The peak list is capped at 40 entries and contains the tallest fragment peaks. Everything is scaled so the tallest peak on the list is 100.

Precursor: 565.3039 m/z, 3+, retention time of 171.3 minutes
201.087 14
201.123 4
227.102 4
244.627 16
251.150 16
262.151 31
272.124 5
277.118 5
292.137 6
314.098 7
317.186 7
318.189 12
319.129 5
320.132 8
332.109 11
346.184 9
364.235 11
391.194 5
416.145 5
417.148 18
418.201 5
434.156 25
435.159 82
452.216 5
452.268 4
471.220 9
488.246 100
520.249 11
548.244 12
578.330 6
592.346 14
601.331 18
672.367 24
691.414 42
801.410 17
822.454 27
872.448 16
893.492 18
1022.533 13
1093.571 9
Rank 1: LHILDVMAEAIPESR
How sure: near certain
Lower-ranked matches: none close
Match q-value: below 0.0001
Taxon: Chlorobaculum tepidum
Order taken from the database: L1-H2, L4-D5, S14-R15
Marked peaks: 262.151: y2; 391.194: y3; 488.246: y4; 244.627: y4^2; 601.331: y5; 672.367: y6; 801.410: y7; 872.448: y8; 251.150: b2; 364.235: b3; 592.346: b5; 691.414: b6; 822.454: b7; 893.492: b8; 1022.533: b9; 1093.571: b10; 471.220: y4-NH3; 201.087: int AE; 227.102: int PE; 272.124: int AEA

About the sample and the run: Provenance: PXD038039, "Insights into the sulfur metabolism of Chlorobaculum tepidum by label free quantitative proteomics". Taxon: Chlorobaculum tepidum TLS. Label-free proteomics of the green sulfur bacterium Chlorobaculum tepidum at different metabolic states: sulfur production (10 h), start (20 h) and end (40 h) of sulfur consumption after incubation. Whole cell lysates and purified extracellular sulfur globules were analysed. Sample details: material: whole cell lysate; time: 40 hours post incubation. The protease used was trypsin. Ions fragmented via HCD.